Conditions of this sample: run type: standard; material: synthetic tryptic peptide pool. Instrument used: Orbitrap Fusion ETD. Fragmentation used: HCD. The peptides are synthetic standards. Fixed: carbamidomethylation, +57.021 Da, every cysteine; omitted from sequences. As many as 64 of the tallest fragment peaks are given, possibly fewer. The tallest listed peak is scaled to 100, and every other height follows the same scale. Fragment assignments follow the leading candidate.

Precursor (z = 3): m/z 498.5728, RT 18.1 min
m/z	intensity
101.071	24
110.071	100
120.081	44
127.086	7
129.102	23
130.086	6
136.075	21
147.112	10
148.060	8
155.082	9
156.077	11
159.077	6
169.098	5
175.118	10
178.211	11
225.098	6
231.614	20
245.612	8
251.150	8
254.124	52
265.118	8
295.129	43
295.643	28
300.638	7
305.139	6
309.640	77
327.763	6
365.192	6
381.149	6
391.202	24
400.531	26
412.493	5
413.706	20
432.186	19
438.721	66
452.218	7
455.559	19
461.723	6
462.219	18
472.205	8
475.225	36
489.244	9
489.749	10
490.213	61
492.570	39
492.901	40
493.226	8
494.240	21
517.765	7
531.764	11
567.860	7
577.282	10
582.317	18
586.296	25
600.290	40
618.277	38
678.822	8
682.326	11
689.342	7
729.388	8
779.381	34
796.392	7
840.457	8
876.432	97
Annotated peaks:
* 101.071 = Imm-Q
* 110.071 = Imm-H
* 120.081 = Imm-F
* 148.060 = y1
* 225.098 = b2
* 245.612 = b4++
* 251.150 = internal HL
* 295.129 = y2
* 300.638 = b5-H2O++
* 309.640 = b5++
* 432.186 = y3
* 438.721 = y7++
* 462.219 = a4
* 472.205 = b4-H2O
* 475.225 = b8++
* 490.213 = b4
* 492.570 = p-H2O+++
* 492.901 = p-NH3+++
* 494.240 = y8-NH3++
* 531.764 = b9++
* 582.317 = internal PPHLH
* 600.290 = b10++
* 618.277 = b5
* 678.822 = y11++
* 682.326 = y5
* 729.388 = internal PPHLHF
* 779.381 = y6
* 876.432 = y7
Interpretation: HSQHQPPHLHFE (very high)
Theoretical neutral mass: 1492.6960 Da | Error: +0.4 ppm | Explained intensity: 66% | Measured neutral mass: 1492.697 Da | Specificity: one end was not made by the enzyme | Residues whose order the peaks leave open: Q3-H4